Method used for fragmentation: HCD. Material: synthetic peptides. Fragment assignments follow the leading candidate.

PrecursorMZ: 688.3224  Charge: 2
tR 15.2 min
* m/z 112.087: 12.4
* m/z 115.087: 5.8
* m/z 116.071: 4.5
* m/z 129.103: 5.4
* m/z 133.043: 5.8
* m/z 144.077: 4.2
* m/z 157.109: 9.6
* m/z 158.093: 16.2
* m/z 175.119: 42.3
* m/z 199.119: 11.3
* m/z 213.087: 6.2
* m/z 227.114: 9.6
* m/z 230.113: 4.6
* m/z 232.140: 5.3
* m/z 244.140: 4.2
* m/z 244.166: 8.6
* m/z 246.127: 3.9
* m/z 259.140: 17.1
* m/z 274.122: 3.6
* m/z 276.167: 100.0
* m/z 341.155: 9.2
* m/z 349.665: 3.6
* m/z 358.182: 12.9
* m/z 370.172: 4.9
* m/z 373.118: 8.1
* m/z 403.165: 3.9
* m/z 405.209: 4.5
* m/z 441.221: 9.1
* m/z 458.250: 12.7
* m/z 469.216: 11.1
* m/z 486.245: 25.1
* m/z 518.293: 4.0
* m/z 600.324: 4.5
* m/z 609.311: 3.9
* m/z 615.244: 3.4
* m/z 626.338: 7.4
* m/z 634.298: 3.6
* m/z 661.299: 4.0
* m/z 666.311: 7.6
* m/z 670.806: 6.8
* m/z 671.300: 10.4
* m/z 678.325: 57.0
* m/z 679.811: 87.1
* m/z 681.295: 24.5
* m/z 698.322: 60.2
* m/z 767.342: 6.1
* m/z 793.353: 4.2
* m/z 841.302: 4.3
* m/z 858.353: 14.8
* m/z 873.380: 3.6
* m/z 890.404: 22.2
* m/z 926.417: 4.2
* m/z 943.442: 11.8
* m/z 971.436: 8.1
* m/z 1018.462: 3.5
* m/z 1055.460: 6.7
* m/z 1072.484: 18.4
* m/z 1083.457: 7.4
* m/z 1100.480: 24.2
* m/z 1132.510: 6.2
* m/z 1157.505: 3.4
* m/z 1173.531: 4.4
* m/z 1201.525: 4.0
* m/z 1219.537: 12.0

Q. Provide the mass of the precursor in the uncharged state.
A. M = (m/z − 1.00728) × 2 = 1374.630 Da.

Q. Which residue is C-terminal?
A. Residue: arginine (R).

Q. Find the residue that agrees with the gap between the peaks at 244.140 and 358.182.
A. The residue mass of asparagine (N) is 114.043, which matches the gap of 114.042.

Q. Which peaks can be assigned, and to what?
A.
  276.167 y_2+
  679.811 parent-NH3++
  698.322 b_6+
  678.325 y_5+
  175.119 y_1+
  486.245 b_4+
  681.295 b_6-NH3+
  1100.480 b_9+
  890.404 y_7+
  1072.484 a_9+
  259.140 y_2-NH3+
  158.093 y_1-NH3+
  858.353 b_7+
  358.182 b_3+
  458.250 a_4+
  112.087 imm(R-NH3)
  1219.537 y_10+
  943.442 a_8+
  469.216 b_4-NH3+
  157.109 y_1-H2O+
  227.114 b_2-NH3+
  341.155 b_3-NH3+
  971.436 b_8+
  373.118 internal-PDC(cam)
  1083.457 b_9-NH3+
  213.087 internal-PD
  1132.510 y_9+
  133.043 imm(C(cam))
  405.209 y_3+
  1173.531 a_10+
  244.140 b_2+
  793.353 y_6+
  1201.525 b_10+
  518.293 y_4+
  661.299 y_5-NH3+
  403.165 internal-C(cam)LE
  246.127 internal-C(cam)L-CO
  349.665 b_6++
  274.122 internal-C(cam)L
  873.380 y_7-NH3+
  1018.462 y_8+
  615.244 internal-PDC(cam)LE

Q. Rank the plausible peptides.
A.
* RSNQPDC(cam)LETR [almost certain]

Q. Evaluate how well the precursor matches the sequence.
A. Since the calculated m/z is 688.3228, the error works out to -0.6 ppm.

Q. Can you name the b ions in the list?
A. b2, b3, b4, b6, b7, b8, b9 and b10.

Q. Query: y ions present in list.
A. y1, y2, y3, y4, y5, y6, y7, y8, y9 and y10.

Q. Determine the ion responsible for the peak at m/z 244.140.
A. m/z 244.140 is b_2+: the first 2 residues (RS), charge 1+.